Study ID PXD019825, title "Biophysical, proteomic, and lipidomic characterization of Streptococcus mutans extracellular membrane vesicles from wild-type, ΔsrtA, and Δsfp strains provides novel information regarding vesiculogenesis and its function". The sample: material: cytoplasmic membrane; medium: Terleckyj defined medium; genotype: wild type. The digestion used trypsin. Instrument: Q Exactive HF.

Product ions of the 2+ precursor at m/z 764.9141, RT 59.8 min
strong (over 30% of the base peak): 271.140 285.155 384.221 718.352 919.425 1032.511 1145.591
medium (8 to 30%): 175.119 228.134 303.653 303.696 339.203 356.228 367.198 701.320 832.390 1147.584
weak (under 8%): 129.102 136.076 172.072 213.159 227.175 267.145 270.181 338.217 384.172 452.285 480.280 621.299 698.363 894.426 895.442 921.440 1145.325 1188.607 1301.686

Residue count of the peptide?
14 residues in total.

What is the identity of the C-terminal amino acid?
Arginine, i.e. R.

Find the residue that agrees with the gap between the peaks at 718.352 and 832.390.
Gap of 114.038 observed, consistent with residue mass 114.043 for asparagine (N).

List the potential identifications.
INGVLISNPPYGER (good, 90%)

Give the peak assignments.
718.352 [y6], 1145.591 [y10], 919.425 [y8], 285.155 [b3], 1032.511 [y9], 271.140 [internal NGV], 384.221 [b4], 367.198 [b4-NH3], 228.134 [b2], 356.228 [a4], 701.320 [y6-NH3], 832.390 [y7], 175.119 [y1], 1301.686 [y12], 270.181 [internal GVL], 172.072 [internal NG], 480.280 [b5-NH3], 621.299 [y5], 136.076 [imm(Y)], 267.145 [b3-H2O], 213.159 [internal VL], 227.175 [internal LI]

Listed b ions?
b2, b3 and b4.